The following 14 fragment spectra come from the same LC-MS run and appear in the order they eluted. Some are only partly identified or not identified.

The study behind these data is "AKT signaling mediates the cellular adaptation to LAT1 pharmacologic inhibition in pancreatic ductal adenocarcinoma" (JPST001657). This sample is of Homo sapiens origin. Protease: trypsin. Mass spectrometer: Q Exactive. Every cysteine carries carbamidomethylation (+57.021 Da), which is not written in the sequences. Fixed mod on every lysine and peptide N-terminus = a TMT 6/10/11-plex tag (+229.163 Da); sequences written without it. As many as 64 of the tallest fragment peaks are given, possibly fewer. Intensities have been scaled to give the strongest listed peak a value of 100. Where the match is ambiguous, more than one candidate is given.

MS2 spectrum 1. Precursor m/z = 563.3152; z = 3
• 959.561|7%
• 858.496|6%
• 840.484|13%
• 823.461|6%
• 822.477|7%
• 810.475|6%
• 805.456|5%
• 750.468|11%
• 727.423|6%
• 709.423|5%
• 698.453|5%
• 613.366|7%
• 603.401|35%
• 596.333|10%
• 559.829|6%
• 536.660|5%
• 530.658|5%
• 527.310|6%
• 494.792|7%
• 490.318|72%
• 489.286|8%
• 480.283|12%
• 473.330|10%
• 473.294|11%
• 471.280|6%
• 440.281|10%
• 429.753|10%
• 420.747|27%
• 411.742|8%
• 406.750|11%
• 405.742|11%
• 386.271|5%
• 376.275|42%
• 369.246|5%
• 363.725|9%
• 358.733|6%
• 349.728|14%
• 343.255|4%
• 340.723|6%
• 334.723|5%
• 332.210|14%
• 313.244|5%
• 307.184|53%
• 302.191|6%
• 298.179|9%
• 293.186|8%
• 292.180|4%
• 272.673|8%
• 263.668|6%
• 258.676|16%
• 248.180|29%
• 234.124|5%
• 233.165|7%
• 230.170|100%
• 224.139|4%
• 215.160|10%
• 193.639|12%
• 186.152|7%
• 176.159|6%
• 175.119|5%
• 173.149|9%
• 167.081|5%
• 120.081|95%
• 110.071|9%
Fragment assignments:
120.081 → imm F
193.639 → b1++
230.170 → tag ion
263.668 → b3-H2O++
272.673 → b3++
307.184 → b4-H3PO4++
363.725 → b5-H3PO4++
376.275 → y1
386.271 → b1
420.747 → b6-H3PO4++
440.281 → b2-NH3
473.294 → y2-NH3
490.318 → y2
527.310 → b3-NH3
530.658 → precursor-H3PO4+++
603.401 → y3
613.366 → b4-H3PO4
750.468 → y4
840.484 → b6-H3PO4
Interpretation: RASS(+79.97)LNFLNK (75%) or RAS(+79.97)SLNFLNK (20%)
Neutral mass: 1686.924 Da

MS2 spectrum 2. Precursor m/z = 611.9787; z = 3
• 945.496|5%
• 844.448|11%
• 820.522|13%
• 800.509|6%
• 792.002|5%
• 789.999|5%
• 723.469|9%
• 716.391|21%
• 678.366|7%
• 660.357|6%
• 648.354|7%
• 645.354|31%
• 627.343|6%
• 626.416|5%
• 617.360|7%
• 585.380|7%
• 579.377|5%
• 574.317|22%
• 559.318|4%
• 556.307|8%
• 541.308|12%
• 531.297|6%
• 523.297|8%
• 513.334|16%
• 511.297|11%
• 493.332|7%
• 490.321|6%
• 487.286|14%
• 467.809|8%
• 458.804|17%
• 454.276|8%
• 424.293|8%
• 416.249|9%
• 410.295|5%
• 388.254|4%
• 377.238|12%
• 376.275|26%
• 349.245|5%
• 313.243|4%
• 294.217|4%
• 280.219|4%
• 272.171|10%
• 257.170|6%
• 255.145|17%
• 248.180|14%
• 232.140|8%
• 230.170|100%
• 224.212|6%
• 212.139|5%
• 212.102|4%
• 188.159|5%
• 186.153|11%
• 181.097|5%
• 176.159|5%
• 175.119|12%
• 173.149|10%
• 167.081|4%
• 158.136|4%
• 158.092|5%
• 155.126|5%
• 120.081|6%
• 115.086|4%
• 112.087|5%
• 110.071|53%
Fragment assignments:
110.071 → imm H
112.087 → imm R-NH3
158.092 → y1-NH3
175.119 → y1
230.170 → tag ion
255.145 → y2-NH3
272.171 → y2
388.254 → a1
416.249 → b1
454.276 → y4-H3PO4
487.286 → b2
541.308 → y5-H3PO4
556.307 → b3-H2O
574.317 → b3
617.360 → a4
627.343 → b4-H2O
645.354 → b4
678.366 → y6-H3PO4
716.391 → b5
844.448 → b6
945.496 → b7
Interpretation: WASAAQTIHSS(+79.97)LPR (80%) or WASAAQTIHS(+79.97)SLPR (15%)
Neutral mass: 1832.914 Da

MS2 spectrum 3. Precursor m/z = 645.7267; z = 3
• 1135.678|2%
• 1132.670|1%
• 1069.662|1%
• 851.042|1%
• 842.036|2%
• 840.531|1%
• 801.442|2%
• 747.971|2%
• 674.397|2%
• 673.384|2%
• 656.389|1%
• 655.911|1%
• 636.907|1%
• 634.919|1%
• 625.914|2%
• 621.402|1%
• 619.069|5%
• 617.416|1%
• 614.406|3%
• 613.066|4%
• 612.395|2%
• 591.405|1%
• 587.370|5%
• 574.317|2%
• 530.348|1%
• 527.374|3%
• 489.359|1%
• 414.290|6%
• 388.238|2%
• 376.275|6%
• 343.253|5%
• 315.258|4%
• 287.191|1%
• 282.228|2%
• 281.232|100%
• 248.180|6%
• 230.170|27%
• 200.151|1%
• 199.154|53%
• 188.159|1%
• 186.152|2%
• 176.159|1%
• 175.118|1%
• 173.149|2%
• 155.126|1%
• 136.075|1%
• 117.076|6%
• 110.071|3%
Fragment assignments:
230.170 → tag ion
315.258 → a1
343.253 → b1
376.275 → y1
414.290 → b2
527.374 → b3
587.370 → y3
591.405 → b7++
612.395 → y7-H3PO4++
613.066 → precursor-H3PO4+++
614.406 → b4
625.914 → b8-H3PO4++
655.911 → y8-H3PO4++
656.389 → y4-H3PO4
747.971 → y10-H3PO4++
Interpretation: IAISPLKS(+79.97)PNK (90%) or IAIS(+79.97)PLKSPNK (5%)
Molecular formula: C77[13C]12H155N17[15N]3O24P | Neutral mass: 1934.158 Da

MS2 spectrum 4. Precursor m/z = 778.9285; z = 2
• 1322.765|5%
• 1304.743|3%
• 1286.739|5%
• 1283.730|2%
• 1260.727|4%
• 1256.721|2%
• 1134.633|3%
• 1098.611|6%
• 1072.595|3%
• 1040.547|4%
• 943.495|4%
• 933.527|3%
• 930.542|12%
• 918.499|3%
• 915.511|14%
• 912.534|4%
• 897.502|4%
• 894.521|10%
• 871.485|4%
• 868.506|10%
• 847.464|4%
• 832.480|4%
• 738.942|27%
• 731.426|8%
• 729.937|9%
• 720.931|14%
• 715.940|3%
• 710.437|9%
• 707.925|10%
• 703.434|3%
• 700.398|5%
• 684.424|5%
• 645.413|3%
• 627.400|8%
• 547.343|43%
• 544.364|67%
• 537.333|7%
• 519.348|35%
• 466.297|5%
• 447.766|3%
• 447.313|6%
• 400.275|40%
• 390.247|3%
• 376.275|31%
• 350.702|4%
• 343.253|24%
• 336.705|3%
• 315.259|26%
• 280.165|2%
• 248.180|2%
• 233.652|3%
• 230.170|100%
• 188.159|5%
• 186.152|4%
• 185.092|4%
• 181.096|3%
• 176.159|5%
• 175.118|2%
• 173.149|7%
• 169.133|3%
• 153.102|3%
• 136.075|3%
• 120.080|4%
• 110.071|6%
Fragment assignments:
120.080 → imm F
185.092 → PS internal
230.170 → tag ion
315.259 → a1
343.253 → b1
376.275 → y1
400.275 → b2
447.313 → y2
519.348 → a3
544.364 → y3
547.343 → b3
627.400 → y4-H3PO4
703.434 → a5
729.937 → precursor-H3PO4++
731.426 → b5
832.480 → b6
912.534 → y7-H3PO4
915.511 → b7-H3PO4
Interpretation: IGFPSTT(+79.97)PAK (90%) or IGFPST(+79.97)TPAK (10%)
Molecular formula: C63[13C]8H116N13[15N]2O21P | Neutral mass: 1555.842 Da

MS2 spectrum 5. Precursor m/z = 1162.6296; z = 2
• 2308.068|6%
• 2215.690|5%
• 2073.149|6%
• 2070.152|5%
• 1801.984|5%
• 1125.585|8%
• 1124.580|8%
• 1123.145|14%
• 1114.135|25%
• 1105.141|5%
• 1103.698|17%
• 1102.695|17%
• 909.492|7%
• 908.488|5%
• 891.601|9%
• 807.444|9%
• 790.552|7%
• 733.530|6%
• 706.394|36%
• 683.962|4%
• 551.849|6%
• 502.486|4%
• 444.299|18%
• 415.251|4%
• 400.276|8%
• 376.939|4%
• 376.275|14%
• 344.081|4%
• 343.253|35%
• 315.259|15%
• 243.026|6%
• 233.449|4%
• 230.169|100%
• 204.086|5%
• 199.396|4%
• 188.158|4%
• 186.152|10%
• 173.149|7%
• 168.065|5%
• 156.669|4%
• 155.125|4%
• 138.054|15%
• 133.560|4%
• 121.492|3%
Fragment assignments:
230.169 → tag ion
315.259 → a1
343.253 → b1
376.275 → y1
444.299 → b2
706.394 → b4
733.530 → y2
790.552 → y3
807.444 → b5
891.601 → y4
908.488 → b6
1102.695 → y6
1103.698 → y6 13C
1124.580 → b8-H3PO4
1125.585 → b8-H3PO4 13C
Interpretation: LTFDTTFS(+79.97)PNTGKK (98%)
Molecular formula: C94[13C]12H170N20[15N]3O32P | Neutral mass: 2323.245 Da

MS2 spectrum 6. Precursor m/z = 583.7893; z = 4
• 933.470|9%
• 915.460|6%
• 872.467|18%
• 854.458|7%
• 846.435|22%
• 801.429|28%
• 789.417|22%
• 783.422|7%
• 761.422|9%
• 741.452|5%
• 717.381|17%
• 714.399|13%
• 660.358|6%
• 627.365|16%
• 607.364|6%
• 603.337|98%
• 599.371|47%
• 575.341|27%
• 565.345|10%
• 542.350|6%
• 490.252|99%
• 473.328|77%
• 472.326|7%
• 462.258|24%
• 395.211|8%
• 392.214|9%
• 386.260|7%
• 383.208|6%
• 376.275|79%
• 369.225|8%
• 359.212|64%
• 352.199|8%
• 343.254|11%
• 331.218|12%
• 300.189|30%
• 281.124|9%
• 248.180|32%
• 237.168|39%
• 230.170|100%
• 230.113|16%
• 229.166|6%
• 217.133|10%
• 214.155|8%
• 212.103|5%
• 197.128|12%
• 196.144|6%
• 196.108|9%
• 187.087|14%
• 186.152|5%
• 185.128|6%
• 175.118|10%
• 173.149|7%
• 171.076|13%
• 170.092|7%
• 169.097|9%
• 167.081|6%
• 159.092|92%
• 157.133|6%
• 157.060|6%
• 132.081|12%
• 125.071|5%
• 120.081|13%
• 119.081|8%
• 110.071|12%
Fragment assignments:
157.133 → LA-CO internal
159.092 → imm W
185.128 → LA internal
212.103 → TQ-H2O internal
230.113 → TQ internal
230.170 → tag ion
237.168 → y2++
300.189 → y4-H3PO4++
331.218 → a1
359.212 → b1
376.275 → y1
462.258 → a2
473.328 → y2
490.252 → b2
542.350 → y3-H3PO4
575.341 → a3
599.371 → y4-H3PO4
603.337 → b3
714.399 → y5-H3PO4
761.422 → a4
789.417 → b4
801.429 → y6-H3PO4
846.435 → b5
872.467 → y7-H3PO4
915.460 → b6-H2O
933.470 → b6
Interpretation: EMLWGSSTQLASDGS(+79.97)PK (99%)
Molecular formula: C92[13C]8H161N22[15N]2O35PS | Neutral mass: 2331.128 Da

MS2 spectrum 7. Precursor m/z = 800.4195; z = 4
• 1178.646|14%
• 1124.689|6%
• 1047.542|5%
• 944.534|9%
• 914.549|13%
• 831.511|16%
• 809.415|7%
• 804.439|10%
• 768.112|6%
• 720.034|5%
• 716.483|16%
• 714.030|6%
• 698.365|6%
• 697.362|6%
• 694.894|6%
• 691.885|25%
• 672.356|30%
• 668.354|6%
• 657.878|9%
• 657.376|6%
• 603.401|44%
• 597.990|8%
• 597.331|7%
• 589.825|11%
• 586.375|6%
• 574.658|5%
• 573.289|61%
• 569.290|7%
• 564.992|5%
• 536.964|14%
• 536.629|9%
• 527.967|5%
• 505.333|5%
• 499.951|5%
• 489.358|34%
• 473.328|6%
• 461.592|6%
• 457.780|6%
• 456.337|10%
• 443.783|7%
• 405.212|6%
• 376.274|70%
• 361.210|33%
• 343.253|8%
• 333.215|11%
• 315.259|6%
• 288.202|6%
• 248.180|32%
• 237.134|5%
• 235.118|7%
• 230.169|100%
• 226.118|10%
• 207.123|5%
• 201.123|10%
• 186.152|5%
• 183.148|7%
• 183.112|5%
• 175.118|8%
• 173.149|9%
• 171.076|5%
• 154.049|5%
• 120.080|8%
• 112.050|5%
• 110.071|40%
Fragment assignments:
110.071 → imm H
120.080 → imm F
183.112 → IS-H2O internal
201.123 → IS internal
226.118 → PQ internal
230.169 → tag ion
237.134 → VH internal
333.215 → a1
361.210 → b1
376.274 → y1
405.212 → b5++
489.358 → y2
505.333 → FK internal
569.290 → b10+++
573.289 → b3
586.375 → y3-NH3
603.401 → y3
657.376 → b7++
657.878 → b7++ 13C
672.356 → b4
691.885 → b8-H3PO4++
716.483 → y4
804.439 → b10-H3PO4++
809.415 → b5
831.511 → y5
Interpretation: MPDVHFKS(+79.97)PQISM(+15.99)SDIDLNLK (99%)
Molecular formula: C130[13C]12H232N30[15N]3O43PS2 | Neutral mass: 3197.649 Da

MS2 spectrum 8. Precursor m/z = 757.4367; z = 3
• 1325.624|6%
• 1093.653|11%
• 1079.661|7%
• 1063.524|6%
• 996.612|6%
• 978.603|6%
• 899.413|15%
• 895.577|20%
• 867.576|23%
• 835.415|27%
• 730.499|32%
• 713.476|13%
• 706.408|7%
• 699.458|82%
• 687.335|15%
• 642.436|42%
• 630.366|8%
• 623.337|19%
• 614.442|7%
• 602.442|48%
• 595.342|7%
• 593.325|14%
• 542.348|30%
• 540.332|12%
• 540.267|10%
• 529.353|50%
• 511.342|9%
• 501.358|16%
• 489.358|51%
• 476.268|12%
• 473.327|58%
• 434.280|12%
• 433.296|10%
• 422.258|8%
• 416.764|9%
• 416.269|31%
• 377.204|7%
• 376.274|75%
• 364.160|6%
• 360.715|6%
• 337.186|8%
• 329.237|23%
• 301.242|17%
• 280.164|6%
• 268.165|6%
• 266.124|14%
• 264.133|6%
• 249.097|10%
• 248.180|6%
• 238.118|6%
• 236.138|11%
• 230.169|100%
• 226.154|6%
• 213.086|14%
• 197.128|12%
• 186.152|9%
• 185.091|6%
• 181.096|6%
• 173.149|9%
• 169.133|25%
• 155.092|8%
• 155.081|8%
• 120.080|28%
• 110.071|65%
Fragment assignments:
110.071 → imm H
155.081 → GP internal
169.133 → PV-CO internal
197.128 → PV internal
230.169 → tag ion
266.124 → HQ internal
268.165 → LGP internal
301.242 → a1
329.237 → b1
364.160 → PEH internal
376.274 → y1
416.269 → b2
434.280 → y5++
489.358 → y2
501.358 → a3
511.342 → b3-H2O
529.353 → b3
602.442 → y3
614.442 → a4
642.436 → b4
699.458 → b5
713.476 → y4-NH3
730.499 → y4
895.577 → b7
1079.661 → b9-H3PO4
1093.653 → y7
Interpretation: VSLLGPVTT(+79.97)PEHQLLK (60%) or VSLLGPVT(+79.97)TPEHQLLK (40%)
Neutral mass: 2269.288 Da

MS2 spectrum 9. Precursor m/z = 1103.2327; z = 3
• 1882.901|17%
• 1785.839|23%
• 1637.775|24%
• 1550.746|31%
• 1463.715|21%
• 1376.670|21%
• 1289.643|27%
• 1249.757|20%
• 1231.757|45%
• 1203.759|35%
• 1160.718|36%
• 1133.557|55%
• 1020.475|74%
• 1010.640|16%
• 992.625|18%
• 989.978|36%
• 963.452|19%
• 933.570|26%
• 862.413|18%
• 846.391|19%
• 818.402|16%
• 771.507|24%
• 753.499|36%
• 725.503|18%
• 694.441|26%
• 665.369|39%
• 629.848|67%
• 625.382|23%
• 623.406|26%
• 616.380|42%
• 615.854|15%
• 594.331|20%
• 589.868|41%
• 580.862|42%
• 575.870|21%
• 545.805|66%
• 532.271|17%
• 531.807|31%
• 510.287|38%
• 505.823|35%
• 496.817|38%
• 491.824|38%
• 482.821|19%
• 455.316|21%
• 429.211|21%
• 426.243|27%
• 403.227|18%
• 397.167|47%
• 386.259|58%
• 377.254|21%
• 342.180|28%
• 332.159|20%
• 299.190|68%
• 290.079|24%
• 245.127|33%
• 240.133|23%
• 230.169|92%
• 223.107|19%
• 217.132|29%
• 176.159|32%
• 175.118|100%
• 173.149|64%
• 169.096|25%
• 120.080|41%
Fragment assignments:
120.080 → imm F
169.096 → PA internal
175.118 → y1
217.132 → PF-CO internal
230.169 → tag ion
240.133 → PAA internal
245.127 → PF internal
290.079 → CE internal
332.159 → PFS internal
342.180 → PPF internal
377.254 → b3-H3PO4++
397.167 → b1
403.227 → y3
426.243 → b3++
429.211 → PPFS internal
455.316 → PK internal
496.817 → b6-H3PO4++
510.287 → b5++
532.271 → y4
545.805 → b6++
580.862 → b8-H3PO4++
594.331 → b7++
616.380 → b9-H3PO4++
623.406 → PKPA internal
629.848 → b8++
665.369 → b9++
694.441 → PKPAA internal
753.499 → b3-H3PO4
862.413 → y7
963.452 → y8
989.978 → y19++
992.625 → b6-H3PO4
1020.475 → y9
1133.557 → y10
1160.718 → b8-H3PO4
1231.757 → b9-H3PO4
1289.643 → y12
1376.670 → y13
1463.715 → y14
1550.746 → y15
1637.775 → y16
Interpretation: S(+79.97)PKPAAPAAPPFSSSSGVLGTGLCELDR (99%)
Molecular formula: C136[13C]8H234N35[15N]2O47PS | Neutral mass: 3306.676 Da

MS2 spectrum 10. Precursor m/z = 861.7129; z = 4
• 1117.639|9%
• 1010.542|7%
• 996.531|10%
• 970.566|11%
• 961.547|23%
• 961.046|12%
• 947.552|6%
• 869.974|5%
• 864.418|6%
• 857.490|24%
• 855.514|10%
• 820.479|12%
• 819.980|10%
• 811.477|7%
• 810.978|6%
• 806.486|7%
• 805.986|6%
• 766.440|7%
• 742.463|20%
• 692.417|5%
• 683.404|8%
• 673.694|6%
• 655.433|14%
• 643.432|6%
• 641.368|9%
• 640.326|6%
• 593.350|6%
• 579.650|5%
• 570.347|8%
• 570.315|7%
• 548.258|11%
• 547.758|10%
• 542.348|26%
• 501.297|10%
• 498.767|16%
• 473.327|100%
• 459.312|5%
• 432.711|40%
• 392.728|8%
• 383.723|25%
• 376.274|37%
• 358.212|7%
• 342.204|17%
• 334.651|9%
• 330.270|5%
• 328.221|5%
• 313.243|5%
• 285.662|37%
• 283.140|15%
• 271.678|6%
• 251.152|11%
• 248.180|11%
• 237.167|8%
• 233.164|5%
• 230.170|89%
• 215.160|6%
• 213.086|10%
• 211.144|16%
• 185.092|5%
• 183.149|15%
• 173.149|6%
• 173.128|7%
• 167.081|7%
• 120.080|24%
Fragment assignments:
120.080 → imm F
183.149 → PL-CO internal
185.092 → PD-CO internal
211.144 → PL internal
213.086 → PD internal
230.170 → tag ion
237.167 → y2++
251.152 → b2++
271.678 → y3-H3PO4++
283.140 → PGQ internal
285.662 → b3-H3PO4++
328.221 → y4-H3PO4++
334.651 → b3++
342.204 → b4-H3PO4++
358.212 → PLF internal
376.274 → y1
392.728 → b5-H3PO4++
432.711 → b5-H2O++
459.312 → TK internal
473.327 → y2
498.767 → b7-H3PO4++
501.297 → b2
542.348 → y3-H3PO4
547.758 → b7++
548.258 → b7++ 13C
570.315 → b3-H3PO4
579.650 → b11+++
640.326 → y3
643.432 → IATK internal
655.433 → y4-H3PO4
673.694 → b14+++
683.404 → b4-H3PO4
742.463 → y5-H3PO4
819.980 → b11-H3PO4++
820.479 → b11-H3PO4++ 13C
855.514 → PDIATK internal
857.490 → y6-H3PO4
864.418 → b5-H2O
961.046 → b14-H3PO4++
961.547 → b14-H3PO4++ 13C
996.531 → b7-H3PO4
1117.639 → y8-H3PO4
Interpretation: RDS(+79.97)ITPDIATKPGQPLFLDSIS(+79.97)PK (99%)
Molecular formula: C140[13C]12H252N33[15N]3O49P2 | Neutral mass: 3442.822 Da

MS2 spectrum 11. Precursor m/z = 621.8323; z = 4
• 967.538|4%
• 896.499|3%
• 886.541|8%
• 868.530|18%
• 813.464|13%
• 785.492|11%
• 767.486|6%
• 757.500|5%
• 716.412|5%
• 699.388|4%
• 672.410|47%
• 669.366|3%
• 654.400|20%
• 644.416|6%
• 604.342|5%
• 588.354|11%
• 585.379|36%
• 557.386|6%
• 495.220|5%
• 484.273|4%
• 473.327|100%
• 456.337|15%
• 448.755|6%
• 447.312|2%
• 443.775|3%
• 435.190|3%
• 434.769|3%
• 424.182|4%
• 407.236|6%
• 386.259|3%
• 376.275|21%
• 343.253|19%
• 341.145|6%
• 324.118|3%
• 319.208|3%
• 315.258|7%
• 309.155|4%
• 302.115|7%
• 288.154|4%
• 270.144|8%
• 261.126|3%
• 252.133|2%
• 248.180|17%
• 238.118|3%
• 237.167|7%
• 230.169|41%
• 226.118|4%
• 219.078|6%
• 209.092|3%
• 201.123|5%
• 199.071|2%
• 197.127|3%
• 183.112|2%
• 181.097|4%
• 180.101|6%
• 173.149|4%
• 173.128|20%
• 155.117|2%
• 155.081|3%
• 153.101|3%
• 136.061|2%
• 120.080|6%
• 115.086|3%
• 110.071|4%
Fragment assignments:
173.128 → SI-CO internal
183.112 → SI-H2O internal
201.123 → SI internal
219.078 → M(+15.99)A internal
226.118 → PQ internal
230.169 → tag ion
237.167 → y2++
261.126 → LM(+15.99) internal
270.144 → TVS-H2O internal
288.154 → TVS internal
315.258 → a1
341.145 → PQD internal
343.253 → b1
376.275 → y1
407.236 → y5++
435.190 → SSLM(+15.99) internal
448.755 → y6-H3PO4++
456.337 → b2
473.327 → y2
484.273 → y7-H3PO4++
557.386 → a3
585.379 → b3
588.354 → y3
644.416 → a4
654.400 → b4-H2O
672.410 → b4
699.388 → y4-NH3
716.412 → y4
757.500 → a5
767.486 → b5-H2O
785.492 → b5
813.464 → y5
868.530 → b6-H2O
886.541 → b6
896.499 → y6-H3PO4
967.538 → y7-H3PO4
Interpretation: ILESITVSSLM(+15.99)AT(+79.97)PQDPK (98%)
Molecular formula: C100[13C]8H185N22[15N]2O37PS | Neutral mass: 2483.300 Da

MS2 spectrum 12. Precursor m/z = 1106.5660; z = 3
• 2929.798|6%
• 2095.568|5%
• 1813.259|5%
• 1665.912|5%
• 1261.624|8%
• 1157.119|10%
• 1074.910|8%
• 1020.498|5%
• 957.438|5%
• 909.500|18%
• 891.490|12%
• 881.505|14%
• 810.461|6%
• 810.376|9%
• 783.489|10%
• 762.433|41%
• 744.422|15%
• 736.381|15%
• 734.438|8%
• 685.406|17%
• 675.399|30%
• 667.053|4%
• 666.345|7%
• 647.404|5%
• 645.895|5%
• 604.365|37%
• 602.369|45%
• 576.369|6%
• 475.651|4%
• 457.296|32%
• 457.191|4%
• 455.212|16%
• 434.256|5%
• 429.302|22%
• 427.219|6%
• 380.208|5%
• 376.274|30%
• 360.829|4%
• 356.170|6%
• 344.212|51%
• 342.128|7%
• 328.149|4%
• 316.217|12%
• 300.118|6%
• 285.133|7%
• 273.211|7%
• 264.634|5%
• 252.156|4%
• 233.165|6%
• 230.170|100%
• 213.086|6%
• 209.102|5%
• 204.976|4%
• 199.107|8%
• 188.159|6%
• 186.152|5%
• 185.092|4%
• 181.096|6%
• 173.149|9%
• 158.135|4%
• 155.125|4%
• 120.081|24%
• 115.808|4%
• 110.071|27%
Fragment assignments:
120.081 → imm F
181.096 → PT-H2O internal
199.107 → PT internal
230.170 → tag ion
316.217 → a1
328.149 → PTE internal
344.212 → b1
376.274 → y1
429.302 → a2
457.191 → PTEE internal
457.296 → b2
576.369 → a3
602.369 → y3
604.365 → b3
645.895 → y7-H3PO4++
647.404 → a4
675.399 → b4
685.406 → y4-H3PO4
734.438 → a5
744.422 → b5-H2O
762.433 → b5
881.505 → a6
891.490 → b6-H2O
909.500 → b6
Interpretation: NLFASFPTEESSINYTFKT(+79.97)PEK (85%) or anything else (15%)
Molecular formula: C141[13C]12H233N29[15N]3O47P | Neutral mass: 3316.676 Da

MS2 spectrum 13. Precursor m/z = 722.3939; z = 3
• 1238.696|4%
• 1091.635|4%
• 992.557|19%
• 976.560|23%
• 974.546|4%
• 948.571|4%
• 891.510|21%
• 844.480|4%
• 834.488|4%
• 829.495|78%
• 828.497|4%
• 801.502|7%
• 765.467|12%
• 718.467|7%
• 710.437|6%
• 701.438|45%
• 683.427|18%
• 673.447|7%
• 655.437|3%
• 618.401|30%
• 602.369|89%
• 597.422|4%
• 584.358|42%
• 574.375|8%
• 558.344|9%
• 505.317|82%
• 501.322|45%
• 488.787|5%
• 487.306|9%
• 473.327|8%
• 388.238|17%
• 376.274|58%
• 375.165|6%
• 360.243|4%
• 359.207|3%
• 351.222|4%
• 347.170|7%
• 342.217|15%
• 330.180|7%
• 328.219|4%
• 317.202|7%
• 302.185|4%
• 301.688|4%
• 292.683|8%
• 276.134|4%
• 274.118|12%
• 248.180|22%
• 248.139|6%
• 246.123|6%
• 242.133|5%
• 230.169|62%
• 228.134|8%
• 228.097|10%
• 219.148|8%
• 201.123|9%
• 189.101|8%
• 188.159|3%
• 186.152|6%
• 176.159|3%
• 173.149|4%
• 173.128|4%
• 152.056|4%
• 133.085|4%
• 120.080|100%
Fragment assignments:
120.080 → imm F
173.128 → TV-CO internal
201.123 → TV internal
228.134 → VQ internal
230.169 → tag ion
248.139 → QF-CO internal
276.134 → QF internal
317.202 → b1
360.243 → a2
376.274 → y1
388.238 → b2
473.327 → a3
487.306 → y2-H2O
501.322 → b3
505.317 → y2
574.375 → a4
584.358 → b4-H2O
602.369 → b4
618.401 → y3
673.447 → a5
683.427 → b5-H2O
701.438 → b5
765.467 → y4
801.502 → a6
829.495 → b6
834.488 → y5-H3PO4
891.510 → y6-H3PO4
948.571 → a7
976.560 → b7
992.557 → y7-H3PO4
1091.635 → y8-H3PO4
1238.696 → y9-H3PO4
Interpretation: SALTVQFVTGS(+79.97)FIEK (90%) or SALTVQFVT(+79.97)GSFIEK (5%)
Molecular formula: C91[13C]8H160N19[15N]2O30P | Neutral mass: 2164.160 Da

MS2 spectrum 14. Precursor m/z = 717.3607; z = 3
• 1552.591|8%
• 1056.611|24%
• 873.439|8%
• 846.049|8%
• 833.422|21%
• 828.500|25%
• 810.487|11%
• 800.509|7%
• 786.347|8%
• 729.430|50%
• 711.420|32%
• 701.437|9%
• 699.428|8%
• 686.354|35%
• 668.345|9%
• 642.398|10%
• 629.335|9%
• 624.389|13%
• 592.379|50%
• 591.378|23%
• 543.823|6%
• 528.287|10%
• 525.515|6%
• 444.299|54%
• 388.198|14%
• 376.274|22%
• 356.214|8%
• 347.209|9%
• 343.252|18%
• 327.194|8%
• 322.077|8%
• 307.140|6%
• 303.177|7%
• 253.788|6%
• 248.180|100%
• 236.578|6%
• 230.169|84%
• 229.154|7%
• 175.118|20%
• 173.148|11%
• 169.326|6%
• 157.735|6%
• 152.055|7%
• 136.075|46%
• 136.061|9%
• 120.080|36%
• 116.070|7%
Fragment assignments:
120.080 → imm F
136.075 → imm Y
175.118 → y1
230.169 → tag ion
303.177 → y2
343.252 → b1
444.299 → b2
528.287 → y5-H3PO4
624.389 → b4-H2O
629.335 → y6-H3PO4
642.398 → b4
686.354 → y7-H3PO4
701.437 → a5
711.420 → b5-H2O
729.430 → b5
810.487 → b6-H2O
828.500 → b6
833.422 → y8-H3PO4
1056.611 → b8
Interpretation: LTPTSVLDYFGTGS(+79.97)VQR (85%) or LTPTSVLDYFGT(+79.97)GSVQR (15%)
Molecular formula: C90[13C]4H150N22[15N]O32P | Neutral mass: 2149.060 Da